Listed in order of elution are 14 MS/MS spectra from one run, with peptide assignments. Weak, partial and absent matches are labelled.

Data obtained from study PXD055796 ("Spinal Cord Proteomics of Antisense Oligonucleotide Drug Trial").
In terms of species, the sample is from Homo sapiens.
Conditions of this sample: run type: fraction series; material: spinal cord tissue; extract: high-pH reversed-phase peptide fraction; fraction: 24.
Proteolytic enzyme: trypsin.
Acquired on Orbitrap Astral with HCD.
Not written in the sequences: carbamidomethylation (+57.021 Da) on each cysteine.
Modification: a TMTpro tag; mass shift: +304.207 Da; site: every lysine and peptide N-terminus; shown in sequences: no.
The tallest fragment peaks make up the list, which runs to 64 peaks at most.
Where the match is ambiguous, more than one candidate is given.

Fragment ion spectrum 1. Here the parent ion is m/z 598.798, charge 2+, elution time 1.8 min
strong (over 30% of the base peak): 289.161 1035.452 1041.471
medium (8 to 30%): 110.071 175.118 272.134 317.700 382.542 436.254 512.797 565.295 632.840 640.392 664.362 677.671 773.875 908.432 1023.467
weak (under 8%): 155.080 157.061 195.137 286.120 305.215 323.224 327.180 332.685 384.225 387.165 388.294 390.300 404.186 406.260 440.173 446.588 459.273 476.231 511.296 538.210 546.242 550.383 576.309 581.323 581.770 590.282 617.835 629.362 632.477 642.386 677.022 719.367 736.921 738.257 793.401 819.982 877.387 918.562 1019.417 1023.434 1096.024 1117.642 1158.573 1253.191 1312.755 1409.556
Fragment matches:
y(1)+ 175.118
y(2)+ 289.161
y(3)+ 404.186
b(1)+ 436.254
b(2)+ 565.295
b(3)+ 664.362
b(4)+ 793.401
b(5)+ 908.432
y(2)-NH3+ 272.134
y(3)-NH3+ 387.165
precursor-NH3++ 590.282
intact tag 305.215
Putative peptide: MEVEDNR (confidence 99%)
Elemental formula: C42[13C]7H82N12[15N]2O18S
Matched intensity: 35%
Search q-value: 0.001
Order not fixed by the main ion series: none

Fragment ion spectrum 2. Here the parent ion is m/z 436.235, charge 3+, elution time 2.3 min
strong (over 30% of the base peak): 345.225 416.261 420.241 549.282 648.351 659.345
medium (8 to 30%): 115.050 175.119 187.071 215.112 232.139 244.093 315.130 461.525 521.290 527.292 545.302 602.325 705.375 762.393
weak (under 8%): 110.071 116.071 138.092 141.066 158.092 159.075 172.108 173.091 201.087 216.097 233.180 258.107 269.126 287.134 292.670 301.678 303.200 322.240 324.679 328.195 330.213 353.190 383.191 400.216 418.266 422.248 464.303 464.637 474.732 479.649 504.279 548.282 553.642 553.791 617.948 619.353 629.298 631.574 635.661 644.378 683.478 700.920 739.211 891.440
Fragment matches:
y(1)+ 175.119
y(2)+ 232.139
y(3)+ 345.225
y(4)+ 416.261
y(5)+ 545.302
y(6)+ 602.325
y(7)+ 659.345
b(1)+ 420.241
b(2)+ 549.282
b(3)+ 648.351
b(4)+ 705.375
b(5)+ 762.393
b(6)+ 891.440
y(1)-NH3+ 158.092
y(2)-NH3+ 215.112
y(3)-NH3+ 328.195
y(5)-H2O+ 527.292
a(2)+ 521.290
internal GG 115.050
internal GE-CO 159.075
internal EA-CO 173.091
internal GE 187.071
internal EA 201.087
internal GGE 244.093
internal GEA 258.107
internal GGEA 315.130
Putative peptide: DEVGGEALGR (confidence 99%)
Elemental formula: C48[13C]7H92N14[15N]2O20
Matched intensity: 79%
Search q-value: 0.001
Order not fixed by the main ion series: none

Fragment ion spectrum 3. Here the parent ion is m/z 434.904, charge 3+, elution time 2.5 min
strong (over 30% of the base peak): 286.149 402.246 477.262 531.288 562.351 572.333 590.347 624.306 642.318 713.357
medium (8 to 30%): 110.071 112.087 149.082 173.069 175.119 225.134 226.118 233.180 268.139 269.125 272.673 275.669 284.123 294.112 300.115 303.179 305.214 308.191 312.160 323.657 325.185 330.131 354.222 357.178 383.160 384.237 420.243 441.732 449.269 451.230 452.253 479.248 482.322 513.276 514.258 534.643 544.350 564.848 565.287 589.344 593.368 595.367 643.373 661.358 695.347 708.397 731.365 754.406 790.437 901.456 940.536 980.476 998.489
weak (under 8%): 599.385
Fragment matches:
y(1)+ 175.119
y(2)+ 303.179
y(3)+ 402.246
y(4)+ 531.288
y(5)+ 642.318
y(6)+ 713.357
y(6)++ 357.178
b(1)+ 420.243
b(2)+ 477.262
b(3)+ 590.347
b(6)+ 901.456
y(2)-NH3+ 286.149
y(3)-H2O+ 384.237
y(4)-H2O+ 513.276
y(4)-NH3+ 514.258
y(5)-H2O+ 624.306
y(6)-H2O+ 695.347
b(3)-H2O+ 572.333
b(4)-H2O+ 643.373
b(5)-H2O+ 754.406
a(2)+ 449.269
a(3)+ 562.351
imm R-NH3 112.087
intact tag 305.214
Putative peptide: DGLAE[Dehydrated]EVQR (confidence 85%)
Elemental formula: C49[13C]7H92N14[15N]2O19
Matched intensity: 62%
Order not fixed by the main ion series: none

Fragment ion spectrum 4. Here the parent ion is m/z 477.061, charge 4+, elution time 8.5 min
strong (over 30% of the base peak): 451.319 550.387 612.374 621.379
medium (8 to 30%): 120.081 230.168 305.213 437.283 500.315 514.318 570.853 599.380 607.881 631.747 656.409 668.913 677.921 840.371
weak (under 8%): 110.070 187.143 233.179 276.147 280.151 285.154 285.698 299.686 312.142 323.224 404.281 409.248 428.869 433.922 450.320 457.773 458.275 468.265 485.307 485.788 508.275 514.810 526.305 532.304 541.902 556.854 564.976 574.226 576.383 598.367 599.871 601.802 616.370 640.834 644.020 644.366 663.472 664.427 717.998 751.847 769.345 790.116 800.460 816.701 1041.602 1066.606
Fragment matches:
y(1)+ 451.319
y(2)+ 550.387
y(3)+ 663.472
b(1)+ 404.281
b(4)++ 409.248
b(5)++ 457.773
b(6)++ 514.318
b(7)++ 570.853
b(8)++ 621.379
b(9)++ 677.921
b(4)-NH3+ 800.460
b(8)-H2O++ 612.374
b(9)-H2O++ 668.913
intact tag 305.213
b(5)++ M+1 458.275
Putative peptide: VQREPLLTLVK with an M+1 precursor (confidence 99%)
Elemental formula: C75[13C]14H156N18[15N]4O22
Matched intensity: 55%
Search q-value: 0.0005
Order not fixed by the main ion series: Q2-E4

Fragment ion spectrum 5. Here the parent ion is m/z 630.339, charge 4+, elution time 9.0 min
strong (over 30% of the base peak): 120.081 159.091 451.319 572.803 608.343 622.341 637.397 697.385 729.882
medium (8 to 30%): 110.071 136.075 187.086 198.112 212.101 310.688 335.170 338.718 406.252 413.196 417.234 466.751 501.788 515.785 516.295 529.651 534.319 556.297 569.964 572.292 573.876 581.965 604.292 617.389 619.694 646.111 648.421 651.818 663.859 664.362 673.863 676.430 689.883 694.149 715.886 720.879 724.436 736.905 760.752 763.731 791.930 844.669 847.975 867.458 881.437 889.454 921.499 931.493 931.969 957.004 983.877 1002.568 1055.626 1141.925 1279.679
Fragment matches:
y(1)+ 451.319
y(2)+ 637.397
y(3)+ 724.436
b(3)+ 534.319
b(4)+ 697.385
b(6)+ 931.493
b(7)++ 515.785
b(8)++ 572.803
b(9)++ 622.341
b(11)++ 729.882
y(2)-NH3++ 310.688
b(10)-H2O++ 663.859
b(11)-H2O++ 720.879
b(15)-H2O++ 931.969
imm H 110.071
imm F 120.081
imm Y 136.075
imm W 159.091
b(10)-H2O++ M+1 664.362
Putative peptide: TAGYPHVNVTNFTSSWK with an M+1 precursor (confidence 99%)
Elemental formula: C103[13C]14H175N25[15N]4O32
Matched intensity: 54%
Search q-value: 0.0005
Order not fixed by the main ion series: T1-G3, P5-H6, T10-N11, F12-S14

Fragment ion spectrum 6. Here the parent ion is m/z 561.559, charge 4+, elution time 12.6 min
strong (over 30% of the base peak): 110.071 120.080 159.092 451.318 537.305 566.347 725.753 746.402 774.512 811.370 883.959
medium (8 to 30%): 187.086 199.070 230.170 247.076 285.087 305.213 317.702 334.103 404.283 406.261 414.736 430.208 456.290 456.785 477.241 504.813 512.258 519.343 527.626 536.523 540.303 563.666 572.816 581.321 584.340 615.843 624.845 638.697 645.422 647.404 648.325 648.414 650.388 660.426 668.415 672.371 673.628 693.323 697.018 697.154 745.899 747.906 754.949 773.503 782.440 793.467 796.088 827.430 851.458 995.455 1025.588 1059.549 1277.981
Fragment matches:
y(1)+ 451.318
y(2)+ 566.347
b(1)+ 406.261
b(2)+ 537.305
b(3)+ 650.388
b(7)++ 581.321
b(8)++ 624.845
b(10)++ 745.899
b(7)-NH3++ 572.816
b(8)-H2O++ 615.843
b(9)-H2O++ 672.371
internal FNIH 512.258
imm H 110.071
imm F 120.080
imm W 159.092
intact tag 305.213
b(10)++ M+1 746.402
Putative peptide: TMLFNIHSLEWDK with an M+1 precursor (confidence 99%)
Elemental formula: C91[13C]14H162N20[15N]4O27S
Matched intensity: 40%
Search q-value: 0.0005
Order not fixed by the main ion series: F4-H7, L9-E10

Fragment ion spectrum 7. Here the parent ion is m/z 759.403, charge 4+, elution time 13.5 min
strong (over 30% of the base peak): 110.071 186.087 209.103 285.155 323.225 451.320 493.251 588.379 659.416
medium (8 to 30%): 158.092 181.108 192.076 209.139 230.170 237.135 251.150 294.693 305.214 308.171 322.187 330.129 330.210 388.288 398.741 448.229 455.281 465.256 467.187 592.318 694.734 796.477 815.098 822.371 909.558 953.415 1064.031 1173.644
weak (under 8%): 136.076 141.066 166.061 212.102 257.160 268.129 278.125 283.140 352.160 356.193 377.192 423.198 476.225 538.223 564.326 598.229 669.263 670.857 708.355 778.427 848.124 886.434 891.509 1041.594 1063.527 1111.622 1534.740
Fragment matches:
y(1)+ 451.320
y(2)+ 588.379
y(2)++ 294.693
y(3)+ 659.416
y(3)++ 330.210
y(4)+ 796.477
y(4)++ 398.741
y(5)+ 909.558
y(5)++ 455.281
y(7)+ 1111.622
b(18)++ 1063.527
internal PNA 283.140
internal VAH 308.171
internal LHA 322.187
internal VDD 330.129
internal HVD 352.160
internal AHVD 423.198
internal HVDD 467.187
imm H 110.071
intact tag 305.214
b(18)++ M+1 1064.031
Putative peptide: NAVAHVDDMPNALSALSDLHAHK (confidence 80%)

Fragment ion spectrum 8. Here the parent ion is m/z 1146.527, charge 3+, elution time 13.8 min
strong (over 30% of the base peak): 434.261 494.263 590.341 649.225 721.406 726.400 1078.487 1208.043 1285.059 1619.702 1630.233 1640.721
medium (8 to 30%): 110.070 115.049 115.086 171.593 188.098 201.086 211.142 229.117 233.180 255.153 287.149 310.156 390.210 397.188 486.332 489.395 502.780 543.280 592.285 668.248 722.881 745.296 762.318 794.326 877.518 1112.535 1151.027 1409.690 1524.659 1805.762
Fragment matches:
y(3)+ 390.210
y(6)+ 762.318
y(12)+ 1524.659
y(21)++ 1285.059
b(1)+ 434.261
b(4)+ 721.406
b(7)+ 1112.535
y(6)-NH3+ 745.296
b(10)-H2O+ 1409.690
Putative peptide: ESTVFEDLSDEAERDEYELLCPDNTR with an M+1 precursor (confidence 90%)
Elemental formula: C138[13C]7H223N35[15N]2O57S
Matched intensity: 24%
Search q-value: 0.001
Order not fixed by the main ion series: S2-V4, E6-D7, L8-R14, D15-L20, C21-D23, N24-R26

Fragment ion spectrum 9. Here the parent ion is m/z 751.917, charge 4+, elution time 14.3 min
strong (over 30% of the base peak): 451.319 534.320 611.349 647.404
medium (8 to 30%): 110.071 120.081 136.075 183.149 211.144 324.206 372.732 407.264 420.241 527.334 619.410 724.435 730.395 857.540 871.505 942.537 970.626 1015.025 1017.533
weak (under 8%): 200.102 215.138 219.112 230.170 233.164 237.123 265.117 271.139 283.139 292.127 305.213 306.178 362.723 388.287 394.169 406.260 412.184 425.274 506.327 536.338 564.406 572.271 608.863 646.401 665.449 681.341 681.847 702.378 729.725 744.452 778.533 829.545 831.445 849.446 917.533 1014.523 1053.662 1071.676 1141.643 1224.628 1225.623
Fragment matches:
y(1)+ 451.319
y(2)+ 611.349
y(2)++ 306.178
y(3)+ 724.435
y(3)++ 362.723
y(4)+ 871.505
y(5)+ 942.537
y(7)+ 1141.643
b(1)+ 406.260
b(2)+ 534.320
b(3)+ 647.404
b(4)+ 744.452
b(5)+ 857.540
b(6)+ 970.626
b(7)+ 1071.676
b(7)-H2O+ 1053.662
a(2)+ 506.327
a(3)+ 619.410
a(5)+ 829.545
internal IP-CO 183.149
internal AQ 200.102
internal IP 211.144
internal LT 215.138
internal AF 219.112
internal TY-CO 237.123
internal TY 265.117
internal AAQ 271.139
internal YQ 292.127
internal PILT 425.274
imm F 120.081
imm Y 136.075
intact tag 305.213
Putative peptide: TQIPILTYQGGSVEAAQAFLCK with an M+1 precursor (confidence 99%)
Elemental formula: C123[13C]14H221N29[15N]4O39S
Matched intensity: 67%
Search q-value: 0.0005
Order not fixed by the main ion series: Y8-A15, A16-Q17

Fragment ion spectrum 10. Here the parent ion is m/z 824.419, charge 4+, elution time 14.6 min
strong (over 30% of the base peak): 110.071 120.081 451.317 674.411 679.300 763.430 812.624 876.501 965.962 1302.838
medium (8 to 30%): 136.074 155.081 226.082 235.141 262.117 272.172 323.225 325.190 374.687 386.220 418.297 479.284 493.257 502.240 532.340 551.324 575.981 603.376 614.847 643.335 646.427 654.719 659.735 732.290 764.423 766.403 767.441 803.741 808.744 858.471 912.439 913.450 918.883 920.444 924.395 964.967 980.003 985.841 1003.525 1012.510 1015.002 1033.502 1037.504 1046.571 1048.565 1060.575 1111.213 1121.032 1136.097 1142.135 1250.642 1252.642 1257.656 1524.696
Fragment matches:
y(2)+ 272.172
y(8)+ 912.439
y(11)+ 1250.642
y(13)+ 1524.696
y(17)++ 964.967
b(1)+ 418.297
b(4)+ 763.430
b(5)+ 876.501
internal QVP 325.190
internal PGIHCN 679.300
imm H 110.071
imm F 120.081
imm Y 136.074
y(8)+ M+1 913.450
Putative peptide: LTEDLFNQVPGIHCNPLQGAMYAFPR with an M+2 precursor (confidence 75%)

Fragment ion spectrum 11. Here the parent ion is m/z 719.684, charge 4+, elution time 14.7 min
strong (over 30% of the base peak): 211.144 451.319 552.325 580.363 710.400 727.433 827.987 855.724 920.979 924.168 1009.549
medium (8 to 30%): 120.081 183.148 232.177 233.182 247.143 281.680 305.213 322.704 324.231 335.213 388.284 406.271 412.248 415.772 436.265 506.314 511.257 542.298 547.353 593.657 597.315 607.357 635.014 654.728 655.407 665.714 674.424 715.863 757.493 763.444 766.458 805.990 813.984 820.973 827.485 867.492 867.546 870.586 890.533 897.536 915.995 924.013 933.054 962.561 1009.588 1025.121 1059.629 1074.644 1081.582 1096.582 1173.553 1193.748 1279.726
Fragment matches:
y(1)+ 451.319
y(2)+ 580.363
y(3)+ 727.433
y(5)+ 897.536
b(2)+ 597.315
b(3)+ 710.400
b(6)+ 1009.549
b(9)++ 827.987
b(11)++ 933.054
b(13)++ 1025.121
b(14)++ 1074.644
y(2)-H2O++ 281.680
b(10)-H2O++ 867.492
internal PII 324.231
internal NKPI 757.493
imm F 120.081
intact tag 305.213
Putative peptide: YELIADVNKPIIAVFEK with an M+1 precursor (confidence 99%)
Elemental formula: C117[13C]21H223N23[15N]6O35
Matched intensity: 42%
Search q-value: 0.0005
Order not fixed by the main ion series: Y1-E2, I4-D6, V7-K9, P10-I11

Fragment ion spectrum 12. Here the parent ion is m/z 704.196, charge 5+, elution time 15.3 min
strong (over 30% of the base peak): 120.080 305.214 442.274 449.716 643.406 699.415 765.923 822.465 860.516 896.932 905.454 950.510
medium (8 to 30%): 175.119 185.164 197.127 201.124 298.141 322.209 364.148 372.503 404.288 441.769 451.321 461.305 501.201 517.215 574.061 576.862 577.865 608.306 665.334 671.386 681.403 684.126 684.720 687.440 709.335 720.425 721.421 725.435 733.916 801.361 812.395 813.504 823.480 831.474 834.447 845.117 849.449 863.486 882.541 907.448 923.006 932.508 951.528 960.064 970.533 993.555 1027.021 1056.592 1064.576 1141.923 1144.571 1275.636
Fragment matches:
y(1)+ 175.119
y(6)+ 699.415
y(16)++ 863.486
b(1)+ 404.288
b(4)+ 643.406
b(7)+ 882.541
y(6)-H2O+ 681.403
imm F 120.080
intact tag 305.214
Putative peptide: VAPAPAAVVPPTGPGMAPVPTGVFTDIPISNIR with an M+3 precursor (confidence 60%)

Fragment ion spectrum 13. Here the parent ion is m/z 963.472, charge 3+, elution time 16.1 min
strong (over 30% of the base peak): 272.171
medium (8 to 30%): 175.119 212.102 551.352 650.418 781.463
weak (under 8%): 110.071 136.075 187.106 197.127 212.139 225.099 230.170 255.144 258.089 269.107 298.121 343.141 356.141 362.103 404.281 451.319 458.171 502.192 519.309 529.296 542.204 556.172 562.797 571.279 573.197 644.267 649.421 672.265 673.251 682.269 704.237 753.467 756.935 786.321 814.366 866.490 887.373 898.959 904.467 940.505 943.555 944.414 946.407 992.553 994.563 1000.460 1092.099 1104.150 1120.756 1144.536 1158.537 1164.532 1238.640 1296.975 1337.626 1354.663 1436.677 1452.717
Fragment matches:
y(1)+ 175.119
y(2)+ 272.171
y(8)+ 944.414
y(10)+ 1158.537
b(1)+ 404.281
b(2)+ 551.352
b(3)+ 650.418
b(4)+ 781.463
b(6)+ 992.553
b(8)+ 1238.640
b(10)+ 1452.717
y(2)-NH3+ 255.144
a(4)+ 753.467
internal PN 212.102
internal HS 225.099
internal MH 269.107
internal MPN 343.141
internal MHS 356.141
internal MDD 362.103
internal PNMD 458.171
internal PNMDD 573.197
internal PNMDDV 672.265
imm H 110.071
imm Y 136.075
Putative peptide: VFVMPNMDDVYITIMHSAMDPR with an M+2 precursor (confidence 99%)
Elemental formula: C121[13C]7H201N29[15N]2O36S4
Matched intensity: 73%
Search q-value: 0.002
Order not fixed by the main ion series: P5-N6, M7-D8, D9-V10, Y11-I12, T13-I14, M15-D20

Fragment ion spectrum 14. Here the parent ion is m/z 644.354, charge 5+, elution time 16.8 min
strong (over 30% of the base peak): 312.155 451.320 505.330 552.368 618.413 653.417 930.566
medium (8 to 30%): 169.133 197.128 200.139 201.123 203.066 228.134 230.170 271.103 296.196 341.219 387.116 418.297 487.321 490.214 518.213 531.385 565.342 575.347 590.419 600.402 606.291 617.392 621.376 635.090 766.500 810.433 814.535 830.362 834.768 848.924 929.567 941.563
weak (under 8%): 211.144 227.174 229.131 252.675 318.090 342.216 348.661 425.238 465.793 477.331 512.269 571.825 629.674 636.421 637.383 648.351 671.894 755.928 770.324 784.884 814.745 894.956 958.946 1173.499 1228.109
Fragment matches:
y(1)+ 451.320
y(2)+ 552.368
y(3)+ 653.417
y(4)+ 766.500
b(1)+ 418.297
b(2)+ 505.330
b(3)+ 618.413
b(5)+ 814.535
b(6)+ 929.567
y(8)-H2O++ 575.347
b(2)-H2O+ 487.321
b(3)-H2O+ 600.402
a(2)+ 477.331
a(3)+ 590.419
internal PV-CO 169.133
internal PV 197.128
internal LN-CO 200.139
internal SI 201.123
internal SD 203.066
internal IP 211.144
internal II 227.174
internal LN 228.134
internal PVD 312.155
internal LNI 341.219
internal IPVD 425.238
internal MMLN 490.214
internal PVDIS 512.269
b(6)+ M+1 930.566
Putative peptide: ISIPVDISDSDMMLNIINSSITTK with an M+2 precursor (confidence 90%)
Elemental formula: C127[13C]14H241N29[15N]4O46S2
Matched intensity: 64%
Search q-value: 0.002
Order not fixed by the main ion series: P4-V5, I7-S20